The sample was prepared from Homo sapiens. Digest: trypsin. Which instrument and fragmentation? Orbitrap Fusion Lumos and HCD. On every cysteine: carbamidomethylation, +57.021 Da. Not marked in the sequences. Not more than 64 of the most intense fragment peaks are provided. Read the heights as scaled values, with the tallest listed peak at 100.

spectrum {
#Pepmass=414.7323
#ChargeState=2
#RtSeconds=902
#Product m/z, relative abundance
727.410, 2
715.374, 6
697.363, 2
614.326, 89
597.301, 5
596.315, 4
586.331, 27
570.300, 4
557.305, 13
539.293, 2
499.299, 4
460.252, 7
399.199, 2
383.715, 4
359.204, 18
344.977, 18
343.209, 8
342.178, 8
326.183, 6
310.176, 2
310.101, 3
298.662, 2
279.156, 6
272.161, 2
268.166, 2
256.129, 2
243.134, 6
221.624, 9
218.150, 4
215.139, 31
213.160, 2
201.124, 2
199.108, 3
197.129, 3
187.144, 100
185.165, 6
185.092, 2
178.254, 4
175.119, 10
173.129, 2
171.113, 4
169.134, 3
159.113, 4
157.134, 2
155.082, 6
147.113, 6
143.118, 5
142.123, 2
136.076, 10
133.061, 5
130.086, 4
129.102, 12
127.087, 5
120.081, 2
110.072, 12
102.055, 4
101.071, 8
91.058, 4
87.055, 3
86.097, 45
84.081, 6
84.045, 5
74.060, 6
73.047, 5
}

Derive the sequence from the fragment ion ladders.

The neutral mass is 827.450 Da for the 2+ precursor at m/z 414.7323.

The y series goes from the C-terminus, and its starting value is water plus a proton (19.018):
y1 175.119: +156.101 = R
y3 359.204: +184.085 = a gap (could be P + S, in either order)
y4 460.252: +101.048 = T
y5 557.305: +97.053 = P
y6 614.326: +57.021 = G
y7 727.410: +113.084 = L/I
Intact peptide (MH+) less the final y ion: 101.05 = T

b ladder (N-terminus first), start = proton (1.007):
b2 215.139: +214.132 = a gap (could be L/I + T, in either order)
b3 272.161: +57.022 = G

What the steps support is TLGPT[gap 184.085]R; they leave the rest open. I and L are not distinguished.

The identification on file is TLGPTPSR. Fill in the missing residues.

PS accounts for the 184.085 gap (calc. 184.085).
Total: 827.450 Da calculated, 827.450 Da from the precursor.

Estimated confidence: 99%
Assignments: 187.144 = a2, 614.326 = y6, 86.097 = imm. L/I, 215.139 = b2, 359.204 = y3, 557.305 = y5, 175.119 = y1, 221.624 = y4-H2O^2, 342.178 = y3-NH3, 460.252 = y4, 279.156 = y5^2, 155.082 = int GP, 74.060 = a1, 143.118 = int LG-CO, 597.301 = y6-NH3, 127.087 = int GP-CO, 596.315 = y6-H2O, 171.113 = int LG, 197.129 = b2-H2O, 199.108 = int PT, 272.161 = b3, 298.662 = y6-H2O^2, 256.129 = int GPT, 727.410 = y7, 268.166 = int LGP, 185.092 = int PS, 539.293 = y5-H2O